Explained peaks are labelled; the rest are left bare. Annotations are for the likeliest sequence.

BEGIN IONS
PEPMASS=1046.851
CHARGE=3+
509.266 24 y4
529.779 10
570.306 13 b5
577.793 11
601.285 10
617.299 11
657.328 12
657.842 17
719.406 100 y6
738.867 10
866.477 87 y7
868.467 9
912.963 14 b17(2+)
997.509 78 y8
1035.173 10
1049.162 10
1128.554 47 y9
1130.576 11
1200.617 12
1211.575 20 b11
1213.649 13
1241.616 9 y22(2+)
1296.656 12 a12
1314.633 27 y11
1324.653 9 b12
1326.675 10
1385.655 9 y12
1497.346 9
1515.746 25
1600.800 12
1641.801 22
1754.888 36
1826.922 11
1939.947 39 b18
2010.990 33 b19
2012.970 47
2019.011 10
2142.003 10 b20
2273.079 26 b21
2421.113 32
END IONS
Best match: VIDELSSC[+57.0215]HAVLSTQLADAMMFPISQFK
Estimated confidence: 0.90
Other possibilities: nothing close
Mods: carbamidomethylation on C8
Molecular formula: C138H220N34O43S3
Cleavages seen: 12 of 27
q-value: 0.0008

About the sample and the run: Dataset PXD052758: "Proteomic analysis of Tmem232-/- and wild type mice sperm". The sample is from Mus musculus. Sample details: material: sperm from caudal epididymis; time: 8 weeks old; multiplexed genotypes: Tmem232 knockout and wild type. Proteolysis: trypsin. The spectra were recorded on timsTOF Pro. Where isotope peaks gave a fragment's charge, it was converted to its singly charged m/z.